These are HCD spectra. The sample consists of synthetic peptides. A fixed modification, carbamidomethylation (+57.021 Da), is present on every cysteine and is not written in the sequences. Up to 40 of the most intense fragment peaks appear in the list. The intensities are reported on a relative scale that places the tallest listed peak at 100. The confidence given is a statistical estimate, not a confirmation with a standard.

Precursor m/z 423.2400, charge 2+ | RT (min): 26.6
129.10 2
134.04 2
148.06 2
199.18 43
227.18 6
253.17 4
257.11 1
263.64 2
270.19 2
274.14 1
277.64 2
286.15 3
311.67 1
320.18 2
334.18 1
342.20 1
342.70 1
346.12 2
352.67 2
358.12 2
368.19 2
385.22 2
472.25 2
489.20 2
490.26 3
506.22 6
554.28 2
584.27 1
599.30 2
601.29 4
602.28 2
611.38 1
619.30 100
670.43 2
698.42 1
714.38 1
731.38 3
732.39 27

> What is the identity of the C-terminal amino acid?
Glutamate, i.e. E.

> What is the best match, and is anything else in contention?
LILRDSE [very high]

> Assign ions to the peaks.
mz,ion
619.30,y5
199.18,a2
732.39,y6
227.18,b2
506.22,y4
601.29,y5-H2O
489.20,y4-NH3
602.28,y5-NH3
385.22,internal LRD
148.06,y1
472.25,internal LRDS
270.19,internal LR
670.43,a6
714.38,y6-H2O
611.38,b5
698.42,b6

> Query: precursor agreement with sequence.
Using the theoretical m/z of 423.2400, one obtains an error of 0.0 ppm.

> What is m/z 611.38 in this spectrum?
m/z 611.38, ion b5, the first 5 residues (LILRD), charge 1+.

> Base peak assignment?
The peak at m/z 619.30 belongs to y5, i.e. the last 5 residues (LRDSE), charge 1+.